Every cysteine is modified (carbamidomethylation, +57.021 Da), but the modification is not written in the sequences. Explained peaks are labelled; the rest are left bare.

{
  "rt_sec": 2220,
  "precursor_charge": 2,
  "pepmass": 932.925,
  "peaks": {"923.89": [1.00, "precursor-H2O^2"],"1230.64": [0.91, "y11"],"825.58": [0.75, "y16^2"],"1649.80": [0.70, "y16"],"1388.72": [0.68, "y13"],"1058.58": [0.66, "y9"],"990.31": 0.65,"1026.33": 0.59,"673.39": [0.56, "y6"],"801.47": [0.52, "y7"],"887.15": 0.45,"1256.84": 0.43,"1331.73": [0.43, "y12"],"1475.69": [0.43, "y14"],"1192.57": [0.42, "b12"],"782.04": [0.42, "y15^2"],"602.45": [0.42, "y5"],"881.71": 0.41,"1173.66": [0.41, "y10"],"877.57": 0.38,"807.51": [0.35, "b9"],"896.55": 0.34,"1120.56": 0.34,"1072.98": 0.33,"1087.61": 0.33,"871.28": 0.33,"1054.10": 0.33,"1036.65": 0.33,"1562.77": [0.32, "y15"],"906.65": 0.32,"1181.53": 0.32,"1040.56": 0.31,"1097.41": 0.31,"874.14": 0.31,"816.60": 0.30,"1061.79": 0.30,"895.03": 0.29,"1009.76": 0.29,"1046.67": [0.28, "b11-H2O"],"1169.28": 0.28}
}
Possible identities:
1) SQSSSGTGDEKQAGPWSR - secure
Calculated mass: 1863.8347 Da
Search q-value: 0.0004
Source protein: 26S proteasome non-ATPase regulatory subunit 2 (PSMD2, A0ABM5G406)
Location: 19-36
Observed mass: 1863.835 Da

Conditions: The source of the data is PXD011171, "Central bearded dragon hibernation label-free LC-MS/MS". Sample: Pogona vitticeps. Enzymatic digestion was performed using trypsin. Acquired on Orbitrap Fusion Lumos. Fragment tolerance: 0.5 m/z.